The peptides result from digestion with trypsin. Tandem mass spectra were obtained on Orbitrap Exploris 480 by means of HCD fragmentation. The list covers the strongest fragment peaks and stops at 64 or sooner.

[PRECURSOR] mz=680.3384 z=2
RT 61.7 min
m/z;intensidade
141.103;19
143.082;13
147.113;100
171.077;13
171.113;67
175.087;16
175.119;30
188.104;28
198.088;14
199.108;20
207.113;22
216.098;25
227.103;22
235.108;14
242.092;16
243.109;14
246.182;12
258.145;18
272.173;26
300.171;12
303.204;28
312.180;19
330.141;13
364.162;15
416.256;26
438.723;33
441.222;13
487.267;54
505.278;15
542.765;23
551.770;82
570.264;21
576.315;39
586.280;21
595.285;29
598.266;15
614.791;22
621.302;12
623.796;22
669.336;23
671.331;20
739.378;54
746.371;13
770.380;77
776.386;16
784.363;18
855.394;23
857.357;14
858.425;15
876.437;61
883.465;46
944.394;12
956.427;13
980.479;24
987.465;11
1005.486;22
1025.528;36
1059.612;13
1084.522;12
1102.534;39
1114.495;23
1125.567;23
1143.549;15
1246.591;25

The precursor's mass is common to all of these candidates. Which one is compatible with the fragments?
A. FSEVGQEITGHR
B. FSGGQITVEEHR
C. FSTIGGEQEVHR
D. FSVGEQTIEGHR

Answer: B

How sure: 99%
Identified fragments:
y1: 175.119
a2: 207.113
b2: 235.108
y2: 312.180
y3: 441.222
y4: 570.264
y5: 669.336
precursor-18^2+: 671.331
y6: 770.380
y7: 883.465
y10: 1125.567